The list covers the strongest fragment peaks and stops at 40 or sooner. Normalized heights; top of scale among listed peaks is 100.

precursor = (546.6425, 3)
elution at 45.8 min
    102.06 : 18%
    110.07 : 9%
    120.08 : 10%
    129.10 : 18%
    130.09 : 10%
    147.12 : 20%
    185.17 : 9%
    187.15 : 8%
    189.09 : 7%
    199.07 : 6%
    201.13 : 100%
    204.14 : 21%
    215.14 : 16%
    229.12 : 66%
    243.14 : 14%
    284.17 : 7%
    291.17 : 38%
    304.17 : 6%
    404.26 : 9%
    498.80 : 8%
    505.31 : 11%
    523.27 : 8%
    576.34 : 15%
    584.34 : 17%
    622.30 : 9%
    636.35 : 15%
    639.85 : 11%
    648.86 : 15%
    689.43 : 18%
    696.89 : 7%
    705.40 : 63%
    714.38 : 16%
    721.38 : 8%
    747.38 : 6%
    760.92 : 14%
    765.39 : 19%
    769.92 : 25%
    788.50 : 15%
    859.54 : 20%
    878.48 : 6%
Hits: {"VELENGHAVLATISGK": "99%"}
Molecular formula: C71H120N20O24 | Calculated monoisotopic mass: 1636.8784 Da | Protein: Translation initiation factor IF-1 (infA, A0A1D2KUH5) | Residues: 24-39
Ion assignments: 147.12 [y1], 204.14 [y2], 291.17 [y3], 404.26 [y4], 505.31 [y5], 576.34 [y6], 689.43 [y7], 788.50 [y8], 859.54 [y9], 498.80 [y10++], 584.34 [y12++], 648.86 [y13++], 705.40 [y14++], 769.92 [y15++], 229.12 [b2], 129.10 [y1-H2O], 130.09 [y1-NH3], 639.85 [y13-H2O++], 696.89 [y14-NH3++], 760.92 [y15-H2O++], 201.13 [a2], 187.15 [int(TI-CO)], 215.14 [int(TI)], 243.14 [int(EL)], 102.06 [E immonium], 110.07 [H immonium]

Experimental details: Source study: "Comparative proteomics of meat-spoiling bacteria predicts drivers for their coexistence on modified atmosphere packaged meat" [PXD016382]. Conditions of this sample: material: bacterial cells; medium: meat simulation medium; time: exponential growth phase. Digested with trypsin. MS/MS on Q Exactive HF-X, fragmentation by HCD.